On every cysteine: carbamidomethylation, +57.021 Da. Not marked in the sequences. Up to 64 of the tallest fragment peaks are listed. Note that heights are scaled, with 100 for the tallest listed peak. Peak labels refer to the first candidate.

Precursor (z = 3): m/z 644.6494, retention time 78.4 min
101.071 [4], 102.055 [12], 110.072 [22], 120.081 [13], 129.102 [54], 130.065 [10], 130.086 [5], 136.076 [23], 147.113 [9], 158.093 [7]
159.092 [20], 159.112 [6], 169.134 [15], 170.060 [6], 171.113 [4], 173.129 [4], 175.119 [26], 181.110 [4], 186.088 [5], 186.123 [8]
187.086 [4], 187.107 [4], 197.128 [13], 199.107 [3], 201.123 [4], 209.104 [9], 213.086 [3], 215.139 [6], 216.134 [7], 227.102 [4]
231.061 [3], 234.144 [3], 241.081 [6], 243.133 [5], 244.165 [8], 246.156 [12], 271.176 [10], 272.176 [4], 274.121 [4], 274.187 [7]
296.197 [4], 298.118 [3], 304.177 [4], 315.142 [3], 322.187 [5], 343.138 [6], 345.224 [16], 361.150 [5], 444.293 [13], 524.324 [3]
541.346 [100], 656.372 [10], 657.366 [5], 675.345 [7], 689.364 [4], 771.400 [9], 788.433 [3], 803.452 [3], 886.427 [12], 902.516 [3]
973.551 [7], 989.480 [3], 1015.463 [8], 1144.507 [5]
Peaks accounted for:
ion	m/z
imm E	102.055
y1-NH3+	158.093
imm W	159.092
a2+	159.112
int PV-CO	169.134
int VA	171.113
y1+	175.119
b2+	187.107
int PV	197.128
int DP	213.086
int LE-CO	215.139
int SK	216.134
int DD	231.061
int LE	243.133
y2+	246.156
y5++	271.176
int SW	274.121
int PVV	296.197
int SSW-H2O	343.138
y3+	345.224
int SSW	361.150
y4+	444.293
y5-NH3+	524.324
y5+	541.346
y6+	656.372
b6+	675.345
y7+	771.400
b7+	788.433
y8+	886.427
y9+	1015.463
y10+	1144.507
Peptide candidates: {"VSKSSWLEEDDDPVVAR": "near certain, 99%"}
Modified residues: none
Formula: C83H130N22O31
Protein: Prolyl 4-hydroxylase subunit alpha-2 (P4HA2, O15460)
Location: 381-397
Organism: Homo sapiens
Order not shown by the fragments: V1-S2, K3-W6

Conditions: Biological source: Homo sapiens. Sample details: material: primary fibroblasts; treatment: interleukin 1-beta; extract: cytoplasmic fraction; method: Q Exactive, data-dependent, label-free. Digestion of the proteins employed trypsin. Fragmentation type: HCD.